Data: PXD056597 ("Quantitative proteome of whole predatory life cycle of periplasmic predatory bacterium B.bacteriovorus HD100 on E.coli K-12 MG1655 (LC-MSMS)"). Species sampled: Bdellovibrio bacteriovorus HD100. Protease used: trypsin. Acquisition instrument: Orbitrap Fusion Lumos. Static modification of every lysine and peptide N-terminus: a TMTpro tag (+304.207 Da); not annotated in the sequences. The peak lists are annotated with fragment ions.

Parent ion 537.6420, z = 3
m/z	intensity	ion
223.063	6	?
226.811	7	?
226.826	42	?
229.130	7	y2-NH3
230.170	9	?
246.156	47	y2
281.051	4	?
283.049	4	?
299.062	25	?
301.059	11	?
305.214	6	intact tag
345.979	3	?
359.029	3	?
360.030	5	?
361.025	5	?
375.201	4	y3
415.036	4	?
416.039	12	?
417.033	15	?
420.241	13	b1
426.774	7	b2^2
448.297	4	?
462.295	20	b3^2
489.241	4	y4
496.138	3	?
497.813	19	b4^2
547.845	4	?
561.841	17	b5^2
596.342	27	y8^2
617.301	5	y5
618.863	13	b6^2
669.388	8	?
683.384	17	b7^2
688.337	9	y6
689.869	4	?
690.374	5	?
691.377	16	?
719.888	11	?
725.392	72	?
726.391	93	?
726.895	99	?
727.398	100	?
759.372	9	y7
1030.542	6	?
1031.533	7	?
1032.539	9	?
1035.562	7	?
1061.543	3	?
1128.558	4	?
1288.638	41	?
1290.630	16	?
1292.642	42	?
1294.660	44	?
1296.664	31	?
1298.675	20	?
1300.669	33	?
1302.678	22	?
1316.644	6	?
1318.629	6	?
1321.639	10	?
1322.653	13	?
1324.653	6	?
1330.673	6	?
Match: DKAAQNEAR (0.99)
PTMs: only the fixed ones
Theoretical neutral mass: 1609.9033 Da
From protein: PLD phosphodiesterase domain-containing protein (Bd3603, Q6MHE6)
Residues: 128-136
Organism: Bdellovibrio bacteriovorus
Measured neutral mass: 1609.904 Da
Residues the ladder does not order: A8-R9